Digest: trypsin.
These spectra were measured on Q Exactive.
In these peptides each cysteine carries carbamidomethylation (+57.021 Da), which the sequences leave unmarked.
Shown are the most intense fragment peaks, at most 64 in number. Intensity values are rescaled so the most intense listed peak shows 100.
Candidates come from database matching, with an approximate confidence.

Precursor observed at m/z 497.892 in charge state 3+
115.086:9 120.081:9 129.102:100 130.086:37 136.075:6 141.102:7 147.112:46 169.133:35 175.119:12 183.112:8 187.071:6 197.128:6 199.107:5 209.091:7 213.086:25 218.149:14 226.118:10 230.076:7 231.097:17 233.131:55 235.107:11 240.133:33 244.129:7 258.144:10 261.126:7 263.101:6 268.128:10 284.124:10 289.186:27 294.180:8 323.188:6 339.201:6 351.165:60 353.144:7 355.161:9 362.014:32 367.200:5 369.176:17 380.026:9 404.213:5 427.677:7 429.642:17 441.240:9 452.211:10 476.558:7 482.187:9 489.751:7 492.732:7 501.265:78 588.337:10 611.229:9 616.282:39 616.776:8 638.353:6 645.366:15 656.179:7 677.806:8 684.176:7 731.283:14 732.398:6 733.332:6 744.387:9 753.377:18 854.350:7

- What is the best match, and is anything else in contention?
  M(+15.99)LGGDEEKDPDAAK - 0.99

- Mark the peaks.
  m/z 129.10: y1-H2O
m/z 130.09: y1-NH3
m/z 147.11: y1
m/z 197.13: b2-CH4SO
m/z 218.15: y2
m/z 230.08: int GGD
m/z 233.13: a2
m/z 261.13: b2
m/z 284.12: int PDA
m/z 289.19: y3
m/z 355.16: int PDAA
m/z 404.21: y4
m/z 476.56: precursor-CH4SO+++
m/z 492.73: y9-H2O++
m/z 501.27: y5
m/z 744.39: y7

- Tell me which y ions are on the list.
  y1, y2, y3, y4, y5 and y7.

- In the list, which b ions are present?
  b2.